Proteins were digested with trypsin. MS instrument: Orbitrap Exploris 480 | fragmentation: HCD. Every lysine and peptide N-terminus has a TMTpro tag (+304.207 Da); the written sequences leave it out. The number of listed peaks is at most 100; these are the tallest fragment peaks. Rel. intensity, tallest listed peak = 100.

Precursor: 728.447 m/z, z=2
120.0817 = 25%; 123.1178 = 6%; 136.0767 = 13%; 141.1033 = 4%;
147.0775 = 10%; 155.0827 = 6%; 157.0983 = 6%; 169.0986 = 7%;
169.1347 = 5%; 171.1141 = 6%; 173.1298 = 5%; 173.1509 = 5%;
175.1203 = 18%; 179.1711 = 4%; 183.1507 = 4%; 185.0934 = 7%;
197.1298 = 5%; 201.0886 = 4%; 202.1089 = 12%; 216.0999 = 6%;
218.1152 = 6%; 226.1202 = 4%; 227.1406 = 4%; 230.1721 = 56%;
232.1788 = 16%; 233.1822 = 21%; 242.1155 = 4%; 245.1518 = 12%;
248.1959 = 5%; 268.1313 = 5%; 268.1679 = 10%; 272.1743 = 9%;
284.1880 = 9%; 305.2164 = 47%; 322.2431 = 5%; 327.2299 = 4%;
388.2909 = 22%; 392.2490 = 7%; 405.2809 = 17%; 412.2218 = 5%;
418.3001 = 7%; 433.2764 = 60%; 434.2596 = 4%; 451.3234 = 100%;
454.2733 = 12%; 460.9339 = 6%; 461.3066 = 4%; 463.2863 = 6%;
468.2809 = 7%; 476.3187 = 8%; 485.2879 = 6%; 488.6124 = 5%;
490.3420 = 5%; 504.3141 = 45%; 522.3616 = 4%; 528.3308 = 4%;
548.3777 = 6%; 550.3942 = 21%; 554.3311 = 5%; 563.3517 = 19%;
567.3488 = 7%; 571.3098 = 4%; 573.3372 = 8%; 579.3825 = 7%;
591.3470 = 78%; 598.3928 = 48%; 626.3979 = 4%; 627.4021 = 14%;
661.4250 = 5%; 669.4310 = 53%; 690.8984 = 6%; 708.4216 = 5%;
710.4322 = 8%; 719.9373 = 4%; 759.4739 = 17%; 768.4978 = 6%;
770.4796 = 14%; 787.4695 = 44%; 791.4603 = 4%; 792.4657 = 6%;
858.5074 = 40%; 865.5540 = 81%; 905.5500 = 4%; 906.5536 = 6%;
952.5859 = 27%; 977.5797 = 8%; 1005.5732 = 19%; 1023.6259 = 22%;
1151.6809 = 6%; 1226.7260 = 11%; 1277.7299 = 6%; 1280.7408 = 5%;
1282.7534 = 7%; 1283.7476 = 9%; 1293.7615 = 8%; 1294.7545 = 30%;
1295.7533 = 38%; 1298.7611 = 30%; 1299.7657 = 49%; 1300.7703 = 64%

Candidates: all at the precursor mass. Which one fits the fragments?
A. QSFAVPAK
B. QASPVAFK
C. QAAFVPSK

QASPVAFK, option B. Count the b and y ions that match: 5 for A, 13 for B and 6 for C.

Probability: 99%
Fragment matches: 451.32 y1; 865.55 y5; 591.35 b3; 433.28 b1; 669.43 y3; 598.39 y2; 305.22 tag ion; 504.31 b2; 787.47 b5; 858.51 b6; 952.59 y6; 120.08 immonium F; 1023.63 y7; 563.35 a3; 1005.57 b7; 759.47 a5; 405.28 a1; 268.17 internal-PVA; 476.32 a2; 977.58 a7; 573.34 b3-H2O; 468.28 y6-NH3++; 185.09 internal-SP; 768.50 y4; 171.11 internal-VA; 157.10 internal-SP-CO; 197.13 internal-PV; 169.13 internal-PV-CO; 719.94 precursor-NH3++